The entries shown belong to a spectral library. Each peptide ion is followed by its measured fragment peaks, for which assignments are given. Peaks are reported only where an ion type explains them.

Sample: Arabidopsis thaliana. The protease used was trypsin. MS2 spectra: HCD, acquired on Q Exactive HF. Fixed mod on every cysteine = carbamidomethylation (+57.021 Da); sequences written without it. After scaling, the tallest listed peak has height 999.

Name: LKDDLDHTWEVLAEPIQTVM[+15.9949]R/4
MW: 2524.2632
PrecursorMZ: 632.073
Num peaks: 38
102.055 228 imm. E
110.072 105 imm. H
175.119 116 y1
183.149 483 PI-28 internal
185.129 86 LA internal
185.165 417 VL-28 internal
201.088 166 AE internal
211.144 165 PI internal
213.160 190 VL internal
227.103 81 EP internal
242.187 32 b2
298.140 33 AEP internal
314.172 76 LAE internal
316.663 151 y5-18^2
322.153 121 y2
339.203 111 b3-18
357.221 86 y3-64
398.737 76 y7-64^2
421.222 144 y3
421.732 77 y7-18^2
430.736 600 y7^2
458.272 281 y4-64
522.270 540 y4
586.331 636 y5-64
627.293 338 b10^2
650.328 999 y5
667.827 104 b11-18^2
676.828 728 b11^2
699.411 89 y6-64
733.370 465 b12^2
759.878 67 b13-18^2
763.414 155 y6
768.888 402 b13^2
796.467 304 y7-64
824.402 74 b14-18^2
833.411 421 b14^2
860.466 279 y7
1352.639 136 b11
Estimated confidence: 99%